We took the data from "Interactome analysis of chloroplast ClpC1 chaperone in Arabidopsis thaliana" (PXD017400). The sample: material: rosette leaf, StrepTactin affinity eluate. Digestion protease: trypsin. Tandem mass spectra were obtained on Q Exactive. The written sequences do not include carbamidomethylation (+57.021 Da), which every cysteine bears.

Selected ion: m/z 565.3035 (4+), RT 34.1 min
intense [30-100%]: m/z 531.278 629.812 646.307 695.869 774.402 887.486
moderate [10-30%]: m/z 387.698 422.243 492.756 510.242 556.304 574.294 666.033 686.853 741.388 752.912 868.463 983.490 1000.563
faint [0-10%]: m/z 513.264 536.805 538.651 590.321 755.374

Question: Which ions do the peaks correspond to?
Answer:
- y5, 531.278
- y6 +D, 646.307
- y7 +K, 774.402
- y7(2+), 387.698
- y8 +I, 887.486
- y9 +L, 1000.563
- y12(2+) +DFQ, 695.869
- y17(3+), 666.033
- b6, 755.374
- b7 +L, 868.463
- b8 +D, 983.490
- b10(2+) +FQ, 629.812
- y5-H2O, 513.264
- y10-NH3(2+), 556.304
- y12-H2O(2+), 686.853
- b4-H2O, 510.242

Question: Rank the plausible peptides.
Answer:
- DFKHLNLDFQLIKDPETGK, very high

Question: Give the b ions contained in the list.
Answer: b6, b7, b8 and b10.